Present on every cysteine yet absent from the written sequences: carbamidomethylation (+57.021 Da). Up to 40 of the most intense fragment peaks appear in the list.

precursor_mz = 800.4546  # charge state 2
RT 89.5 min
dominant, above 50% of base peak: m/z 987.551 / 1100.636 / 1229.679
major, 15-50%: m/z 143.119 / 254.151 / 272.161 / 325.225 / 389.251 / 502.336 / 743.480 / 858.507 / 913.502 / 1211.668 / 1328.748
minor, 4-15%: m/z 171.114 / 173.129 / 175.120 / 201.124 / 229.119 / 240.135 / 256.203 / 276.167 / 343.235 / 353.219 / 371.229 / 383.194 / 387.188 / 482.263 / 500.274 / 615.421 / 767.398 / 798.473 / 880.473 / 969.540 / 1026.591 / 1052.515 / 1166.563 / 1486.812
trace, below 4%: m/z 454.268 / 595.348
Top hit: LGTVEIEDQIIITR (99%)
Chemical formula: C70H122N18O24
Monoisotopic mass: 1598.8879 Da
Precursor error: +4.2 ppm
Explained intensity: 83%
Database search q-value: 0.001
Neutral mass: 1598.895 Da
Order not fixed by the main ion series: none
Matched peaks: a2 at 143.119, b2 at 171.114, internal-TV-CO at 173.129, y1 at 175.120, internal-TV at 201.124, internal-VE at 229.119, b3-H2O at 254.151, b3 at 272.161, y2 at 276.167, a4 at 343.235, b4-H2O at 353.219, b4 at 371.229, internal-GTVE at 387.188, y3 at 389.251, b5-H2O at 482.263, b5 at 500.274, y4 at 502.336, b6-H2O at 595.348, y5 at 615.421, y6 at 743.480, y7 at 858.507, y8-H2O at 969.540, y8 at 987.551, y9 at 1100.636, y10 at 1229.679, y11 at 1328.748, y13 at 1486.812

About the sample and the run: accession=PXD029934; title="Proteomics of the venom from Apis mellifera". This one is from Apis mellifera. Recorded for this sample: material: crude venom. Peptides were produced with trypsin as the protease. The instrument used was Q Exactive HF-X.